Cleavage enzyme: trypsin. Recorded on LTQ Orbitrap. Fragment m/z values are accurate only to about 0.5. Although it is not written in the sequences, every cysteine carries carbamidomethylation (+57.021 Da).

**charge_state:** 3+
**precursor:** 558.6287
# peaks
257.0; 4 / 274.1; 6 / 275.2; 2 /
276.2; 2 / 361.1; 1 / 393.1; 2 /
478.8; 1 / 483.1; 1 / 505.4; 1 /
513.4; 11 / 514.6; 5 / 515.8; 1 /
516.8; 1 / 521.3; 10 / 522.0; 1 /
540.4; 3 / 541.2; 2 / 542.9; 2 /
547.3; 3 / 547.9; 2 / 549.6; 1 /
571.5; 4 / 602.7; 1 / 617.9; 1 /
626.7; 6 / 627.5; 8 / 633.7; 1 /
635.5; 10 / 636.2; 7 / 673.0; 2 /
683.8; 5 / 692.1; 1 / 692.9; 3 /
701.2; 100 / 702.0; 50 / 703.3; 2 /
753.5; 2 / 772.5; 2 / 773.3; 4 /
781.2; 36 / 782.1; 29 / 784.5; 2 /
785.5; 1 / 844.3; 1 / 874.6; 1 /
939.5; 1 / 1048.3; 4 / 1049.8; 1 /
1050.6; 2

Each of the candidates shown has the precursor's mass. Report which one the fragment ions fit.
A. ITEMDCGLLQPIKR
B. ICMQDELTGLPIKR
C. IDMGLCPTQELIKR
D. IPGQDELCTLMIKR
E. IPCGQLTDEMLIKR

Candidate B. b and y ion matches: 4 for A, 12 for B, 1 for C, 4 for D and 1 for E.

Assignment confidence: 0.99
Fragment ions:
513.4 y4
571.5 y10 2+
635.5 y11 2+
701.2 y12 2+
781.2 y13 2+
521.3 y13 3+
274.1 b2
1048.3 b9
514.6 y4 isotope